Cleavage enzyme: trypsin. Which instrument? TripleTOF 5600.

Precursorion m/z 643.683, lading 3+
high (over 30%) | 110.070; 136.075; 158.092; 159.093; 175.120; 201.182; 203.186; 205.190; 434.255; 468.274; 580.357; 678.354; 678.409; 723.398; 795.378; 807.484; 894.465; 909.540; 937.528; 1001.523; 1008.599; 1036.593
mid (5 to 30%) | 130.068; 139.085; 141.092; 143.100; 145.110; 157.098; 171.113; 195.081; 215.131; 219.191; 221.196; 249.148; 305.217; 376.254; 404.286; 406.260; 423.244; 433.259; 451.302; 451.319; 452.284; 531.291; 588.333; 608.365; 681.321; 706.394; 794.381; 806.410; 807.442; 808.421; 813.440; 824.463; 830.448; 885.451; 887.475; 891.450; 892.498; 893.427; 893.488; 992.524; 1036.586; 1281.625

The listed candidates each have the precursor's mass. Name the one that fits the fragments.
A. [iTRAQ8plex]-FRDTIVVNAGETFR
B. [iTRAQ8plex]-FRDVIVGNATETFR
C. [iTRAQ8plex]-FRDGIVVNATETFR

[iTRAQ8plex]-FRDTIVVNAGETFR, listed as A. The b and y ion matches total 8 for A, 3 for B and 3 for C.

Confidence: 99%
Assignments: 175.12 y1, 794.38 y7, 992.52 y9, 452.28 b1, 723.40 b3, 824.46 b4, 937.53 b5, 1036.59 b6, 158.09 y1-NH3, 706.39 b3-NH3, 807.44 b4-NH3